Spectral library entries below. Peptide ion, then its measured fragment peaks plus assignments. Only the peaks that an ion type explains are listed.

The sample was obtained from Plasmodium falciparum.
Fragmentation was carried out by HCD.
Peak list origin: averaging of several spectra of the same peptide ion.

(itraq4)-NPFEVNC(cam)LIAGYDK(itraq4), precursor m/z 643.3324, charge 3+
[102.055,3] [imm(E)]
[133.044,20] [imm(C(cam))]
[136.076,19] [imm(Y)]
[145.109,15] [whole tag]
[157.134,4] [IA-CO internal]
[185.129,4] [IA internal]
[199.182,5] [LI-CO internal]
[214.120,9] [VN internal]
[227.177,3] [LI internal]
[242.151,5] [IAG internal]
[246.128,5] [C(cam)L-CO internal]
[259.154,21] [b1]
[274.123,3] [C(cam)L internal]
[275.082,5] [NC(cam) internal]
[291.216,100] [y1]
[374.174,5] [PFE internal]
[406.244,27] [y2]
[473.243,3] [PFEV internal]
[475.281,4] [a3]
[503.277,19] [b3]
[569.309,16] [y3]
[587.285,3] [PFEVN internal]
[604.325,5] [a4]
[626.331,57] [y4]
[632.320,59] [b4]
[679.357,3] [y5-H2O]
[697.368,64] [y5]
[731.389,38] [b5]
[747.314,3] [PFEVNC(cam) internal]
[810.453,23] [y6]
[845.433,23] [b6]
[923.538,3] [y7]
[977.468,5] [a7]
[1005.464,17] [b7]
[1118.547,4] [b8]
Conf.: secure

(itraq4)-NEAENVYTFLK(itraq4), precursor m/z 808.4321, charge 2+
[102.055,11] [imm(E)]
[136.076,32] [imm(Y)]
[145.109,31] [whole tag]
[259.153,22] [b1]
[291.216,100] [y1]
[360.202,9] [a2]
[388.197,22] [b2]
[404.301,36] [y2]
[459.235,23] [b3]
[551.370,21] [y3]
[588.278,21] [b4]
[652.419,22] [y4]
[702.321,36] [b5]
[799.928,6] [precursor-NH3^2]
[801.391,24] [b6]
[815.483,21] [y5]
[1028.596,6] [y7]
Conf.: secure